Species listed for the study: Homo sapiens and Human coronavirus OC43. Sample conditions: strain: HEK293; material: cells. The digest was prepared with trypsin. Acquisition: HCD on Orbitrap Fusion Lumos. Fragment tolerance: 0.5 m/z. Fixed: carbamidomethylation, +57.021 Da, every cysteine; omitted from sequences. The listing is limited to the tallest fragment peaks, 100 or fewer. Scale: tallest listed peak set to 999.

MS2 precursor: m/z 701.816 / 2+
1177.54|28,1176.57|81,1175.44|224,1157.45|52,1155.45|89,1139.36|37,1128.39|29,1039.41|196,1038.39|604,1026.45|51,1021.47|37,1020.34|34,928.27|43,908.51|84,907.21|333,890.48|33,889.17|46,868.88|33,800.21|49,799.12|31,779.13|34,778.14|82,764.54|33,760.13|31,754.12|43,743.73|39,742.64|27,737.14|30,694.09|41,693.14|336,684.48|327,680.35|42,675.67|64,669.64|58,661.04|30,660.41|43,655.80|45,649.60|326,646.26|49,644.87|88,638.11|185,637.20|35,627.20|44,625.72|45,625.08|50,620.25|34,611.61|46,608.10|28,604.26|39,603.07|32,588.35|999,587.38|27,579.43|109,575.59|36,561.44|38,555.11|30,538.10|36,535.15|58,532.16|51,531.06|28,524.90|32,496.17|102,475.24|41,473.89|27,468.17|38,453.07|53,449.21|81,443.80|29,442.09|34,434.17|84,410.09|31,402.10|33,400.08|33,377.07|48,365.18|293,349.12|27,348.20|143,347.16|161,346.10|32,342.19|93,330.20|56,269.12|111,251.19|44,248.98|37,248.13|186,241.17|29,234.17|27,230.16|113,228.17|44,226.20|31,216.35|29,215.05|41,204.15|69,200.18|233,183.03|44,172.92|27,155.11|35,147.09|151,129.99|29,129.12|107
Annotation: 147.09 y(1) | 248.13 y(2) | 377.07 y(3) | 434.17 y(4) | 535.15 y(5) | 907.21 y(8) | 1038.39 y(9) | 1175.44 y(10) | 588.35 y(10)^2 | 644.87 y(11)^2 | 228.17 b(2) | 365.18 b(3) | 496.17 b(4) | 1026.45 b(9) | 1155.45 b(10) | 129.12 y(1)-H2O | 230.16 y(2)-H2O | 1020.34 y(9)-H2O | 1021.47 y(9)-NH3 | 1157.45 y(10)-H2O | 579.43 y(10)-H2O^2 | 347.16 b(3)-H2O | 200.18 a(2) | 468.17 a(4) | 693.14 p-H2O^2 | 1039.41 y(9) M+1 | 1176.57 y(10) M+1
Rank 1: NLHMEENTGETK (99%)
Molecular formula: C56H91N17O23S | Theoretical neutral mass: 1401.6194 Da | Taxon: Homo sapiens | Precursor neutral mass: 1401.617 Da